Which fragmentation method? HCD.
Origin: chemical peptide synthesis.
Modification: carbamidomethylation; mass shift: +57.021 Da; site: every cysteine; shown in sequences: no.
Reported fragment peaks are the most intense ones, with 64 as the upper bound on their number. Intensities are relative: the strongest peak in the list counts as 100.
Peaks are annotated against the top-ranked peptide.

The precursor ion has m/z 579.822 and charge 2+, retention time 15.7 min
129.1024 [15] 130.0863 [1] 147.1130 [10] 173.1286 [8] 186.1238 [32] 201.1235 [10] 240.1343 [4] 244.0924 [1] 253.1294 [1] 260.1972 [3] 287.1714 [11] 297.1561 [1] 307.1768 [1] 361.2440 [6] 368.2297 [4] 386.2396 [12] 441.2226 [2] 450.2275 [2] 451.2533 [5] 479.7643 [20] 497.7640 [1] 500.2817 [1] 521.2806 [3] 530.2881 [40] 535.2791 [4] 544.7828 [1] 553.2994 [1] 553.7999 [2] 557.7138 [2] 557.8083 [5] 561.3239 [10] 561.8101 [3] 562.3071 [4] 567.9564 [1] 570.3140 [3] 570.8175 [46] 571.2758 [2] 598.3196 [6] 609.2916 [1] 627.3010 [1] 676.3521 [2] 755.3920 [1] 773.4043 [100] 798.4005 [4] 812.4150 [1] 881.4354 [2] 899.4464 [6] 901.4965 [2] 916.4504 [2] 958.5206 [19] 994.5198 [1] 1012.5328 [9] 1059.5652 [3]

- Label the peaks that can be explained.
  y1-H2O: 129.1024
y1-NH3: 130.0863
y1: 147.1130
a2: 173.1286
int(GK): 186.1238
b2: 201.1235
b3-H2O: 240.1343
y2: 260.1972
int(TGK): 287.1714
y3: 361.2440
b4-H2O: 368.2297
b4: 386.2396
b9-H2O++: 441.2226
b9++: 450.2275
y8++: 451.2533
y9++: 479.7643
b10-H2O++: 497.7640
y10-H2O++: 521.2806
y10++: 530.2881
y5: 561.3239
prec-H2O++: 570.8175
b6: 598.3196
int(PDAETL): 627.3010
y6: 676.3521
y7-H2O: 755.3920
y7: 773.4043
b8: 798.4005
b9-H2O: 881.4354
b9: 899.4464
y8: 901.4965
y9: 958.5206
b10-H2O: 994.5198
b10: 1012.5328
y10: 1059.5652

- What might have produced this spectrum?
  VTGKPDAETLK
Match probability: 0.99